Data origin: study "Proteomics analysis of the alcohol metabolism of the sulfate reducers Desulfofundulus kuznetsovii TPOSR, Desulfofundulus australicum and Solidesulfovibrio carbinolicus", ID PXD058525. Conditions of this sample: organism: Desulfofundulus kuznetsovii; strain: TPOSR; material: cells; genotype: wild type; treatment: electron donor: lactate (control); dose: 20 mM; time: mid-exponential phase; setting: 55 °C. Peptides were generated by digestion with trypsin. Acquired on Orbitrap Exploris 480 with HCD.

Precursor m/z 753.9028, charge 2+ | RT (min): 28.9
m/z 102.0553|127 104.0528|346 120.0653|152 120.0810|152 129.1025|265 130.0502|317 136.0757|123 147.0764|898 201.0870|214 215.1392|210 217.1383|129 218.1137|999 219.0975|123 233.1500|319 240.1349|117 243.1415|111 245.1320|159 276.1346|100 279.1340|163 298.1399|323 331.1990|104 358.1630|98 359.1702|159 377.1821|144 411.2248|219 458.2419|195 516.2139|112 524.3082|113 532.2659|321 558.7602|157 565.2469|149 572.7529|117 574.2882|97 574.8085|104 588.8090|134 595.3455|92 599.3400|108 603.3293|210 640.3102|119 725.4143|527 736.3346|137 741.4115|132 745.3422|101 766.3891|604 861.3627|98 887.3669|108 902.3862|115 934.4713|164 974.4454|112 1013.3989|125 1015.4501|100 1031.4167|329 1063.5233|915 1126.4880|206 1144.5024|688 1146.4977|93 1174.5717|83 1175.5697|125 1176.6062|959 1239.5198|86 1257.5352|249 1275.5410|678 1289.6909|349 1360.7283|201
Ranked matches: {"NKFGGVYPAEIIAQ": "very strong"}
PTMs: none; Bonds covered: 8 of 13; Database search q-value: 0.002
Fragment matches:
m/z 102.0553|127 [E immonium] 104.0528|346 [none] 120.0653|152 [none] 120.0810|152 [F immonium] 129.1025|265 [none] 130.0502|317 [y1-NH3] 136.0757|123 [Y immonium] 147.0764|898 [y1] 201.0870|214 [y2-NH3] 215.1392|210 [none] 217.1383|129 [none] 218.1137|999 [y2] 219.0975|123 [none] 233.1500|319 [none] 240.1349|117 [none] 243.1415|111 [b2] 245.1320|159 [none] 276.1346|100 [none] 279.1340|163 [none] 298.1399|323 [internal PAE] 331.1990|104 [y3] 358.1630|98 [none] 359.1702|159 [none] 377.1821|144 [internal GGVY] 411.2248|219 [internal PAEI] 458.2419|195 [none] 516.2139|112 [none] 524.3082|113 [internal PAEII] 532.2659|321 [b10++] 558.7602|157 [none] 565.2469|149 [none] 572.7529|117 [none] 574.2882|97 [none] 574.8085|104 [none] 588.8090|134 [b11++] 595.3455|92 [internal PAEIIA] 599.3400|108 [none] 603.3293|210 [b6] 640.3102|119 [none] 725.4143|527 [none] 736.3346|137 [none] 741.4115|132 [y7] 745.3422|101 [none] 766.3891|604 [b7] 861.3627|98 [none] 887.3669|108 [none] 902.3862|115 [none] 934.4713|164 [b9] 974.4454|112 [none] 1013.3989|125 [none] 1015.4501|100 [none] 1031.4167|329 [none] 1063.5233|915 [b10] 1126.4880|206 [none] 1144.5024|688 [none] 1146.4977|93 [none] 1174.5717|83 [none] 1175.5697|125 [none] 1176.6062|959 [b11] 1239.5198|86 [none] 1257.5352|249 [none] 1275.5410|678 [none] 1289.6909|349 [b12] 1360.7283|201 [b13]